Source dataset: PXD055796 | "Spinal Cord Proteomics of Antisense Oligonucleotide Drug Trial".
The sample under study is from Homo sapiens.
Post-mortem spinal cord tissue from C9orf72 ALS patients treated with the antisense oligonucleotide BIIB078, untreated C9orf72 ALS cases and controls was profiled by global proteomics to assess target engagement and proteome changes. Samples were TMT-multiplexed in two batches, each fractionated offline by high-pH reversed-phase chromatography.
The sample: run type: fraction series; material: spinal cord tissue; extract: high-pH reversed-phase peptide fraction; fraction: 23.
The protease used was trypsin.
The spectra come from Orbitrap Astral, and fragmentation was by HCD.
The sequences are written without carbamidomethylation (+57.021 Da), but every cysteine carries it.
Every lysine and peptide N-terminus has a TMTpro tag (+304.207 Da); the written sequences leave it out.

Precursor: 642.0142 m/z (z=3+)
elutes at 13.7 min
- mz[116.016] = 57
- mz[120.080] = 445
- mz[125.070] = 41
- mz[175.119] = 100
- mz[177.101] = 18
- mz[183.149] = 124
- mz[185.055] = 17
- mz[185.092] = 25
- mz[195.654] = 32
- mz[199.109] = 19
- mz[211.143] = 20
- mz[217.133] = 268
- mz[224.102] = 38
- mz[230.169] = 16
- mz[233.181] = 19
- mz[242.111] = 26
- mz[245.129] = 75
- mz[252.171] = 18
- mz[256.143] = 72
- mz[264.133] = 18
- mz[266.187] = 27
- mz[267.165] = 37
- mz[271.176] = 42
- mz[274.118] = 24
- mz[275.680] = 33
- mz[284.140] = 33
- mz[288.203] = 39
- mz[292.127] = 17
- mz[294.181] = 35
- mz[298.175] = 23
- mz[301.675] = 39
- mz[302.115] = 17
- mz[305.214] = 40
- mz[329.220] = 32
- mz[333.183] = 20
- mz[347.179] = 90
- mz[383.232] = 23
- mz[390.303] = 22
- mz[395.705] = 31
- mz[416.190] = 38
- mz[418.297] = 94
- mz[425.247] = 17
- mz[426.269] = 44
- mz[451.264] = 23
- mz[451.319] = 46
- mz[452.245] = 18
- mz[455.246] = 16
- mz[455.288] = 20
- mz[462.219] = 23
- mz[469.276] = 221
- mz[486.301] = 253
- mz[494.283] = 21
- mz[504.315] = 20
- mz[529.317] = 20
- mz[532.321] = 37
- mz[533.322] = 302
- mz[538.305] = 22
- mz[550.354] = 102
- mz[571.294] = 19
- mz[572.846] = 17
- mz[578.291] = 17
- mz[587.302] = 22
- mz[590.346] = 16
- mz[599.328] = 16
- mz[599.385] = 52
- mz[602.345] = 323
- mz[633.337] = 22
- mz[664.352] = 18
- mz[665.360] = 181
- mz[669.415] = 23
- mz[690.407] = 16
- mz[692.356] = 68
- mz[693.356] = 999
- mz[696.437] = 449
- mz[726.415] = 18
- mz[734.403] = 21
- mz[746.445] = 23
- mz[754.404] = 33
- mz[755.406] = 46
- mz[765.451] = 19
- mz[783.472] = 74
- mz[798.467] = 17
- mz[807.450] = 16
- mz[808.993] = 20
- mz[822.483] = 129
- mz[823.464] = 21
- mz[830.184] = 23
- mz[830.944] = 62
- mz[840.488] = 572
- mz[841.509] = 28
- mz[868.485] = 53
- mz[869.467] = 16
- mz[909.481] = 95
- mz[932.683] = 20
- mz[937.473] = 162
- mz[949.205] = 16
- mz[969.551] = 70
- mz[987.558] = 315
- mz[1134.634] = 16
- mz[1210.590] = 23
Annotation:
120.080	immonium F
175.119	y1
183.149	int. PI-CO
185.092	int. SP
199.109	int. PT
211.143	int. PI
217.133	int. PF-CO
224.102	int. GSP-H2O
242.111	int. GSP
245.129	int. PF
271.176	y2-NH3
274.118	int. FGS-H2O
288.203	y2
292.127	int. FGS
298.175	int. SPI
305.214	intact tag
383.232	y7-H2O++
390.303	a1
418.297	b1
469.276	y4-NH3
486.301	y4
494.283	y9++
533.322	b2
599.385	y5
665.360	a3
693.356	b3
696.437	y6
765.451	y7-H2O
783.472	y7
822.483	y8-H2O
823.464	y8-NH3
840.488	y8
909.481	a5
937.473	b5
969.551	y9-H2O
987.558	y9
1134.634	y10
1210.590	b8-H2O
Sequence: LDCPFFGSPIPTLR
Probability correct: 0.99
Mods: only the fixed ones; Chemical formula: C83[13C]7H139N19[15N]2O23S; Mass error: -2.1 ppm; Cleavages seen: 12 of 13; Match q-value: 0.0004; Protein: Neurofascin (NFASC, O94856); Location: 450-463; Organism: Homo sapiens